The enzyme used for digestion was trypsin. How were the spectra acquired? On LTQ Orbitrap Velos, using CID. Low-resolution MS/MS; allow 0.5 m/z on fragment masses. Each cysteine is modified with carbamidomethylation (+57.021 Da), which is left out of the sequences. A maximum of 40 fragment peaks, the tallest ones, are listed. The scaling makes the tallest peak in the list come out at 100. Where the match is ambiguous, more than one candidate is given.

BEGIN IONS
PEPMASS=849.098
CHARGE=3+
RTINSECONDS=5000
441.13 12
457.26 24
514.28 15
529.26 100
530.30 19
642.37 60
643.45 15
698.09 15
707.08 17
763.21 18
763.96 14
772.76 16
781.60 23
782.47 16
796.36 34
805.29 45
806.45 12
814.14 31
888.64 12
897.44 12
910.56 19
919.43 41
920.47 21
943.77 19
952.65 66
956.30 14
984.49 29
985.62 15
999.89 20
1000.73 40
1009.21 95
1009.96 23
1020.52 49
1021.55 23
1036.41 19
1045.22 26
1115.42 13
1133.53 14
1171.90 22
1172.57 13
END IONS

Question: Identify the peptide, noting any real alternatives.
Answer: KAEGAPSQQSPTTELTNYLPDLGK (almost certain)

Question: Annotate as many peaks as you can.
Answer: 457.26: b5+, 529.26: y5+, 530.30: y5+ isotope, 642.37: y6+, 643.45: y6+ isotope, 707.08: b14++, 781.60: y14++, 805.29: y7+, 806.45: y7+ isotope, 814.14: b16++, 897.44: b9+, 919.43: y8+, 920.47: y8+ isotope, 952.65: b18++, 984.49: b10+, 985.62: b10+ isotope, 1009.21: b19++, 1020.52: y9+, 1021.55: y9+ isotope, 1045.22: y19++, 1133.53: y10+, 1171.90: b22++

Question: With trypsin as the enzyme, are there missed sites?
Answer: Missed cleavages: 1; C-terminal to K1.

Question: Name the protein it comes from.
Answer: Protein p97 cilium adhesin (P97, Q601L9, Mesomycoplasma hyopneumoniae), residues 1018 to 1041.

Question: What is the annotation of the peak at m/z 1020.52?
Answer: m/z 1020.52 = y9+; the last 9 residues (TNYLPDLGK), charge 1+.

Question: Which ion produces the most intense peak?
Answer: What appears at m/z 529.26 is y5+, namely the last 5 residues (PDLGK), charge 1+.